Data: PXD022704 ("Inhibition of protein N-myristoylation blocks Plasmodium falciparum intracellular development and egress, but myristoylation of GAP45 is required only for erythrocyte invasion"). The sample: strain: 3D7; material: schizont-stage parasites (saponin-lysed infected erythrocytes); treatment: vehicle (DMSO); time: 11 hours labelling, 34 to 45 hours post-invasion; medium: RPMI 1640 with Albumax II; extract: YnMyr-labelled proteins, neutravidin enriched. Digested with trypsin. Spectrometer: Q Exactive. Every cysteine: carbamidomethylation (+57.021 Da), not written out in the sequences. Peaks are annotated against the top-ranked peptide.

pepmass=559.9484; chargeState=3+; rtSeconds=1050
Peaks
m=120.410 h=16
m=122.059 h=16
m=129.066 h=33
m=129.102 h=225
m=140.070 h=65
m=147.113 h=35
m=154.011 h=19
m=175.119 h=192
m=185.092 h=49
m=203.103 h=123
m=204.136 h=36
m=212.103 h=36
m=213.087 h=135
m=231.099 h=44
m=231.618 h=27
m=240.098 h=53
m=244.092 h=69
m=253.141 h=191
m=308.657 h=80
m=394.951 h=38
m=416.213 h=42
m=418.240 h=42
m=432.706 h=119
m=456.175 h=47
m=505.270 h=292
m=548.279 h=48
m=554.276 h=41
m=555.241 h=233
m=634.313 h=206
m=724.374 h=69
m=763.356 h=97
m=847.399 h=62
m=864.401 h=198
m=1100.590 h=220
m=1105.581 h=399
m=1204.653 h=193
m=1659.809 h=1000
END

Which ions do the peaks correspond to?
175.119: y1
203.103: a2
213.087: b2-H2O
231.099: b2
244.092: internal EN
253.141: y4 2+
308.657: y5-H2O 2+
418.240: y3
432.706: y7 2+
456.175: b4-H2O
505.270: y4
554.276: prec-NH3 3+
555.241: b5-H2O
634.313: y5
724.374: y12 2+
763.356: y6
864.401: y7
1105.581: y9
1204.653: y10

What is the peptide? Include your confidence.
1) ETENVKITEESKDR (99%)

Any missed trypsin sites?
Total missed: 2 (after K6 and K12).

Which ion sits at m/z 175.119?
At m/z 175.119: y1, corresponding to the last residue (R), charge 1+.